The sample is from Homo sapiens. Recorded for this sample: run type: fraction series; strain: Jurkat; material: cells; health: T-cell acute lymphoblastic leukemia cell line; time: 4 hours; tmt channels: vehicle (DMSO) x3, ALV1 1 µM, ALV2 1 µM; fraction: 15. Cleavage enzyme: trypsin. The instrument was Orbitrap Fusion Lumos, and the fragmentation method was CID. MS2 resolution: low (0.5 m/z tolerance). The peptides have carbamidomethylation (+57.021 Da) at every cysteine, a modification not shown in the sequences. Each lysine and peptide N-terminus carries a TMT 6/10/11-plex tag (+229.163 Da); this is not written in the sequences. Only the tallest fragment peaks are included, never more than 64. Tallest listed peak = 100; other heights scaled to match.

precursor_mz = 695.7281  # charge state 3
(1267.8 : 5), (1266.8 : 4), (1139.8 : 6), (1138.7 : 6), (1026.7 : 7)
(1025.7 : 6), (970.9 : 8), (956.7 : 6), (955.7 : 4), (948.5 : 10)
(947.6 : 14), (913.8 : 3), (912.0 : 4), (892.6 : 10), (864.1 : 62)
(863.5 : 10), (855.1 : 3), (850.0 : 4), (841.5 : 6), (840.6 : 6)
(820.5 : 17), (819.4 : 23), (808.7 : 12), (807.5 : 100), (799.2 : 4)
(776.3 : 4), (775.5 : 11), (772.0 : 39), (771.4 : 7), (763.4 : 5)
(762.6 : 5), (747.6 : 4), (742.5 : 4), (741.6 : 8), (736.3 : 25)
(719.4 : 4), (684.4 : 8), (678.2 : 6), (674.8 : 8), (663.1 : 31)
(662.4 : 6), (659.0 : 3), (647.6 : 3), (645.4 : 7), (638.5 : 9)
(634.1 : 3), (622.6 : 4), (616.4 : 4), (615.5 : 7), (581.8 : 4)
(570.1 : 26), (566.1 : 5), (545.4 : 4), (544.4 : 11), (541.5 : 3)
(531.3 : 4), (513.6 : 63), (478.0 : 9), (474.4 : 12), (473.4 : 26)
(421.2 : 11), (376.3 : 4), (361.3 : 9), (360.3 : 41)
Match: VLVAEVNALQGM[Oxidation]AAIGQR
Assignment confidence: very high, 99%
Mods: oxidation on M12
Share of listed intensity explained: 40%
Backbone bonds with an ion: 11 of 17
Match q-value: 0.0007
Protein match: Nuclear pore complex protein Nup205 (NUP205, Q92621)
Protein's organism: Homo sapiens
Precursor neutral mass: 2084.162 Da
Residues whose order the peaks leave open: V1-V3, A4-E5, G11-M12, G16-R18
Labelled peaks:
(1267.8 : 5) ?, (1266.8 : 4) b10, (1139.8 : 6) ?, (1138.7 : 6) b9, (1026.7 : 7) ?
(1025.7 : 6) b8, (970.9 : 8) ?, (956.7 : 6) ?, (955.7 : 4) ?, (948.5 : 10) y9 13C
(947.6 : 14) y9, (913.8 : 3) ?, (912.0 : 4) ?, (892.6 : 10) ?, (864.1 : 62) ?
(863.5 : 10) b15^2, (855.1 : 3) ?, (850.0 : 4) ?, (841.5 : 6) ?, (840.6 : 6) b6
(820.5 : 17) ?, (819.4 : 23) y8, (808.7 : 12) ?, (807.5 : 100) ?, (799.2 : 4) ?
(776.3 : 4) ?, (775.5 : 11) ?, (772.0 : 39) ?, (771.4 : 7) ?, (763.4 : 5) ?
(762.6 : 5) ?, (747.6 : 4) ?, (742.5 : 4) b5 13C, (741.6 : 8) b5, (736.3 : 25) b12^2
(719.4 : 4) ?, (684.4 : 8) ?, (678.2 : 6) ?, (674.8 : 8) ?, (663.1 : 31) ?
(662.4 : 6) ?, (659.0 : 3) ?, (647.6 : 3) ?, (645.4 : 7) ?, (638.5 : 9) ?
(634.1 : 3) b10^2, (622.6 : 4) ?, (616.4 : 4) ?, (615.5 : 7) y6, (581.8 : 4) ?
(570.1 : 26) b9^2, (566.1 : 5) ?, (545.4 : 4) y5 13C, (544.4 : 11) y5, (541.5 : 3) b3
(531.3 : 4) ?, (513.6 : 63) a3 or b8^2, (478.0 : 9) b7^2, (474.4 : 12) ?, (473.4 : 26) y4
(421.2 : 11) ?, (376.3 : 4) ?, (361.3 : 9) y3 13C, (360.3 : 41) y3